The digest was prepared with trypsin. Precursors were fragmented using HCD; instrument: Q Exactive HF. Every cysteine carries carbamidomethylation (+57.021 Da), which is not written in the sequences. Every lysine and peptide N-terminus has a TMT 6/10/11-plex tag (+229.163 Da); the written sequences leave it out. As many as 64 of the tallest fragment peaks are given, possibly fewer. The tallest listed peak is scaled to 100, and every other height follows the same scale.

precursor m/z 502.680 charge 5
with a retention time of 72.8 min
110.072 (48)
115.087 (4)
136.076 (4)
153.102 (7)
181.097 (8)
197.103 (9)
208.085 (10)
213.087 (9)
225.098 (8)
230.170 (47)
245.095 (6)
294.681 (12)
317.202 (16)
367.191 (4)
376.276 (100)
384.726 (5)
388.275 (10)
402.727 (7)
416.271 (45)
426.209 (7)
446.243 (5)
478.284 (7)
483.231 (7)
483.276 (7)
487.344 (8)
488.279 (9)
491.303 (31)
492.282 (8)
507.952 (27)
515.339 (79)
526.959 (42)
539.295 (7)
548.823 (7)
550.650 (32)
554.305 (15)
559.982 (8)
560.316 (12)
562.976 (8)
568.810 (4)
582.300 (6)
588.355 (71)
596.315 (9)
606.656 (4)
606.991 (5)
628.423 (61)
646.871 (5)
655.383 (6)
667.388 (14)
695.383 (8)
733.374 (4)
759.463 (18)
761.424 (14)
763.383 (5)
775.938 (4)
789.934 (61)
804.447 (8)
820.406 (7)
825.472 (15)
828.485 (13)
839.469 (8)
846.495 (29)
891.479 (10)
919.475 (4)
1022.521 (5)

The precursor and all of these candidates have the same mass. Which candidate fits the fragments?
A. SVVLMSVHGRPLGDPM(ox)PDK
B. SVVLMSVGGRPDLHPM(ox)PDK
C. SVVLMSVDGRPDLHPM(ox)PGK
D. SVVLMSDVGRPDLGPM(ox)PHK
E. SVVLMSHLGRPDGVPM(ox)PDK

E; SVVLMSHLGRPDGVPM(ox)PDK. How many b and y ions match? 12 for A, 12 for B, 7 for C, 7 for D and 19 for E.

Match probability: 99%
Assignments:
376.28 y1
491.30 y2
588.36 y3
294.68 y3++
317.20 b1
416.27 b2
515.34 b3
628.42 b4
759.46 b5
846.50 b6
492.28 b7++
548.82 b8++
655.38 b10++
761.42 b12++
507.95 b12+++
789.93 b13++
526.96 b13+++
839.47 b14++
559.98 b14+++
828.49 b6-H2O
483.28 b7-H2O++
646.87 b10-NH3++
388.28 a2
487.34 a3
197.10 int. SH-CO
213.09 int. PD
225.10 int. SH
245.10 int. PM(ox)
426.21 int. GRPD
110.07 imm H
230.17 whole tag
560.32 b14+++ iso1